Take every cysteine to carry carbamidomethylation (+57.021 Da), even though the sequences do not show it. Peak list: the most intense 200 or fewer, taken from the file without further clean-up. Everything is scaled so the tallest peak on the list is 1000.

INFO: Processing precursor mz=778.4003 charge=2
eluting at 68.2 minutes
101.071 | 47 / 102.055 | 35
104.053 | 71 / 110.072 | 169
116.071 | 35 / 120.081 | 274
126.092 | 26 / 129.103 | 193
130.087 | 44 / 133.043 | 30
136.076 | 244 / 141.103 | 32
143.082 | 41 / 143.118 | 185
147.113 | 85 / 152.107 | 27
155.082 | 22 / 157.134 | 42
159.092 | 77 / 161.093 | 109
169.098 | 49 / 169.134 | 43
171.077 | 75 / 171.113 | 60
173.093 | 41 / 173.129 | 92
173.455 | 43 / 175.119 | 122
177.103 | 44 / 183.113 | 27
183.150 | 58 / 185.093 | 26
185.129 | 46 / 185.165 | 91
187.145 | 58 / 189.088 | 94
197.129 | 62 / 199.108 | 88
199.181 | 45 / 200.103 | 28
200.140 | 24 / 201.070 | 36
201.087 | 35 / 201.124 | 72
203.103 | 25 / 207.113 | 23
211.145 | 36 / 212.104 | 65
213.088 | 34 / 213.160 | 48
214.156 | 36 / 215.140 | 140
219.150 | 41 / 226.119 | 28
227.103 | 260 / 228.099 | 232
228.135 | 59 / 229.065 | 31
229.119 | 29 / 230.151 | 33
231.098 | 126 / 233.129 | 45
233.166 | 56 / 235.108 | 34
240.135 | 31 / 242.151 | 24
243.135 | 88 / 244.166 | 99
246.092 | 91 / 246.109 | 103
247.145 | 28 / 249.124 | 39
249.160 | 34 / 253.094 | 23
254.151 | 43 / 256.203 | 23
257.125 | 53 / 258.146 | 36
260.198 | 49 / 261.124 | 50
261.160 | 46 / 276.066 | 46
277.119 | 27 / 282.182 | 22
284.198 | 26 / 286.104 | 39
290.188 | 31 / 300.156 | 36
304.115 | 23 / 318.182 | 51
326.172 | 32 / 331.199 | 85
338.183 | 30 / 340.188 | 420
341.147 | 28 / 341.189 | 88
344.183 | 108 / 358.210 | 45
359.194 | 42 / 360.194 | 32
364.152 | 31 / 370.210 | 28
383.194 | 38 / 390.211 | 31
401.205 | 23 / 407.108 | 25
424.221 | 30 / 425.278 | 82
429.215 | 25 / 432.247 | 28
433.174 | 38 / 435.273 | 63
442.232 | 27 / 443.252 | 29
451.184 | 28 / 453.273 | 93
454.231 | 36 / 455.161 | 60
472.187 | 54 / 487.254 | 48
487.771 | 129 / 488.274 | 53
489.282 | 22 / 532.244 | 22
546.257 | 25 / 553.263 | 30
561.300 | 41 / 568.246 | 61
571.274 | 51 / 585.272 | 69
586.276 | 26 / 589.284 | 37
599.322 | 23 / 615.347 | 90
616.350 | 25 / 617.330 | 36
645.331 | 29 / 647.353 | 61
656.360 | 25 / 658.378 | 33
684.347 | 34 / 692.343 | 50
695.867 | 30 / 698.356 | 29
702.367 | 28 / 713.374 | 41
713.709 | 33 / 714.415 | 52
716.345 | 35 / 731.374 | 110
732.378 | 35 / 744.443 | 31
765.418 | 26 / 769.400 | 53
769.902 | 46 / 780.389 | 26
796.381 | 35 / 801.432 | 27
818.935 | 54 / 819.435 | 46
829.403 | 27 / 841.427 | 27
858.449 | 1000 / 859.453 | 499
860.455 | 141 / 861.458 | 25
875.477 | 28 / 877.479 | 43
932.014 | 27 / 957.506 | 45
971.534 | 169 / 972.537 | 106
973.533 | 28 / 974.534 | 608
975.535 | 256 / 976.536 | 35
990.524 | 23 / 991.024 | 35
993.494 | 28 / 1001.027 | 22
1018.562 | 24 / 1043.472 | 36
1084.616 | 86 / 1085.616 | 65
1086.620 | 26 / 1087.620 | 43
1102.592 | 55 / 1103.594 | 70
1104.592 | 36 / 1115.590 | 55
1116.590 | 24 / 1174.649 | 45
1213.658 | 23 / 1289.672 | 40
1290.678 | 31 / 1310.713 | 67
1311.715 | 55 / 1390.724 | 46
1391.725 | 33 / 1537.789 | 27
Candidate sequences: {"MNPELIPNPDLFR": "99%"}
Modified residues: none; Formula: C70H110N18O20S; Precursor mass error: -0.3 ppm; Matched intensity: 32%; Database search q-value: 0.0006; Neutral mass: 1554.786 Da
Peaks accounted for:
858.449,y7
859.453,y7 isotope
340.188,internal PEL
120.081,immonium F
971.534,y8
860.455,y7 2nd isotope
175.119,y1
972.537,y8 isotope
453.273,internal PELI
246.092,b2
341.189,internal PEL isotope
1084.616,y9
104.053,immonium M
585.272,b5
1310.713,y11
1085.616,y9 isotope
435.273,y3
568.246,b5-NH3
647.353,y5
455.161,b4-NH3
1311.715,y11 isotope
472.187,b4
769.400,precursor-H2O++
769.902,precursor-H2O++ isotope
454.231,internal NPEL
102.055,immonium E
326.172,internal PDL
229.065,b2-NH3
698.356,b6
973.533,y8 2nd isotope
341.147,internal NPE
841.427,y7-NH3
586.276,b5 isotope
1086.620,y9 2nd isotope
861.458,y7 3rd isotope
1213.658,y10

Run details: The sample was digested using trypsin. Spectra from Orbitrap Fusion Lumos, fragmentation method HCD.